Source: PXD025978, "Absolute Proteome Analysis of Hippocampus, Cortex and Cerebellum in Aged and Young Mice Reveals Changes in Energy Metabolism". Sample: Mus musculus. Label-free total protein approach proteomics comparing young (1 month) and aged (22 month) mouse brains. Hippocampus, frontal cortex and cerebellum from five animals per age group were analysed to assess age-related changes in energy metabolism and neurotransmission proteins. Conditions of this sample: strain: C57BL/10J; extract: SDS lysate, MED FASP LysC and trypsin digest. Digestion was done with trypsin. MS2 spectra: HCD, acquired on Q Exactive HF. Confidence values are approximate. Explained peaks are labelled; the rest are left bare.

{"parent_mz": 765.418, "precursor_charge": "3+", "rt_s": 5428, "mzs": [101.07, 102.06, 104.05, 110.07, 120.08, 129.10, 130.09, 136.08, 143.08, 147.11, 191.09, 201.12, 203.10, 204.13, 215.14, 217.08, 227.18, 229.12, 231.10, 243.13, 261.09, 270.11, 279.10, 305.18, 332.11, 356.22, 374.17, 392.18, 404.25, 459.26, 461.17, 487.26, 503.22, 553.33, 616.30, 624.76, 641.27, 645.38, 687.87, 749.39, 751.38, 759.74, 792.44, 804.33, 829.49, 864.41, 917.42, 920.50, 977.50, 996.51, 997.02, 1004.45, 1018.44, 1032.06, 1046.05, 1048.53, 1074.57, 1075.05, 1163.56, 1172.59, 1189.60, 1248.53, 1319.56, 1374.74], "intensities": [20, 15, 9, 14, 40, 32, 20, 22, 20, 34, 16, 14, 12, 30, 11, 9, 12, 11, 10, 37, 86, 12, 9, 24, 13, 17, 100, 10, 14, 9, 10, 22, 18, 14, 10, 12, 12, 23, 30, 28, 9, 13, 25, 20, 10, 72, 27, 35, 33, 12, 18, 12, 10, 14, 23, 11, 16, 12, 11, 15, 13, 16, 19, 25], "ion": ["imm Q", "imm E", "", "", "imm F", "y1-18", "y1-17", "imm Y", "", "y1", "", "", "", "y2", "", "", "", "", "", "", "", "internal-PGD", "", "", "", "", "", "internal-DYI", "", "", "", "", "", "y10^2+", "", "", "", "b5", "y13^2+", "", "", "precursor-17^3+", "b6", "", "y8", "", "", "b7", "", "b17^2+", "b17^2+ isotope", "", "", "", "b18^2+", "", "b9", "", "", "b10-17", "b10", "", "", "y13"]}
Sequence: LRFEVFQPGDYIIREGAVGK (confidence 0.90)
Modifications: none; Chemical formula: C106H164N28O29; Calculated mass: 2293.2219 Da; Intensity explained: 38%; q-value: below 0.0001; Organism: Mus musculus